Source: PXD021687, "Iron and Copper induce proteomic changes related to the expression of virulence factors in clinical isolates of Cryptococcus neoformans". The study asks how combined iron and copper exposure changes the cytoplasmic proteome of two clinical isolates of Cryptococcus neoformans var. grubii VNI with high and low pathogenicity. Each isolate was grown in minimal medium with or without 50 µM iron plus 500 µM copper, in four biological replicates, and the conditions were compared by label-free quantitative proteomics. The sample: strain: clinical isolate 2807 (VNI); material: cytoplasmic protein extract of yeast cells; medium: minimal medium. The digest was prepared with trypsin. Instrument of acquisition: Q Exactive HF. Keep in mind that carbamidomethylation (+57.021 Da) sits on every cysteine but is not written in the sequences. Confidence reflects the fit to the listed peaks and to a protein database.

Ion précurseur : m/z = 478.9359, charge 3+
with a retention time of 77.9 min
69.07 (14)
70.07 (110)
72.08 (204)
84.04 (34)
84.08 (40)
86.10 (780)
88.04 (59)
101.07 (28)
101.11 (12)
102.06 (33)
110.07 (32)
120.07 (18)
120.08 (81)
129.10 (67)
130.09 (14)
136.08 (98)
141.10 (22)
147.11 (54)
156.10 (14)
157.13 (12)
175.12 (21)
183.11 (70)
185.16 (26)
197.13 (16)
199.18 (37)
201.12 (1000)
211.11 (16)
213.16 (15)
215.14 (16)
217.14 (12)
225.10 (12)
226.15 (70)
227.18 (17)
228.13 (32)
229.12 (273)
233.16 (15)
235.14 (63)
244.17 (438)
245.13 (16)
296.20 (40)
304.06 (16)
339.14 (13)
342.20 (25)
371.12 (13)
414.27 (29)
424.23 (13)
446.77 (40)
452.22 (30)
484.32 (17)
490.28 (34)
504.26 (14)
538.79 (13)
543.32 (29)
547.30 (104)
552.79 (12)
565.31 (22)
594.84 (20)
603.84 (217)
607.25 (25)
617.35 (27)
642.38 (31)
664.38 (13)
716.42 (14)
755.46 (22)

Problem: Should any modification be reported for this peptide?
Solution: No, there is none to report.

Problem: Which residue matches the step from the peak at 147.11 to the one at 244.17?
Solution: Subtraction gives 97.06, which matches the residue mass of proline (P) (97.05).

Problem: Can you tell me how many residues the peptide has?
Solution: 13 amino acid residues.

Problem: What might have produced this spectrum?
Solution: DLINSHLVEAVPK, firm, 99%

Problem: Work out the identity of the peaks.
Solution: 70.07 is immonium P | 72.08 is immonium V | 84.04 is immonium E-H2O | 84.08 is immonium K-NH3 | 86.10 is immonium L/I | 88.04 is a1+ | 101.11 is immonium K | 102.06 is immonium E | 110.07 is immonium H | 129.10 is y1-H2O+ | 130.09 is y1-NH3+ | 147.11 is y1+ | 185.16 is int LV-CO | 197.13 is int VP | 199.18 is int LI-CO | 201.12 is a2+ | 211.11 is b2-H2O+ | 213.16 is int LV | 225.10 is int SH | 226.15 is y2-H2O+ | 227.18 is int LI | 228.13 is int IN | 229.12 is b2+ | 244.17 is y2+ | 339.14 is int NSH | 342.20 is b3+ | 414.27 is y4+ | 446.77 is y8++ | 452.22 is int INSH | 490.28 is y9++ | 538.79 is y10-NH3++ | 543.32 is y5+ | 547.30 is y10++ | 594.84 is y11-H2O++ | 603.84 is y11++ | 642.38 is y6+ | 755.46 is y7+

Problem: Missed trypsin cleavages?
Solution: Count: 0.

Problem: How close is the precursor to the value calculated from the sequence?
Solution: The m/z calculates to 478.9366, so the error is -1.4 ppm.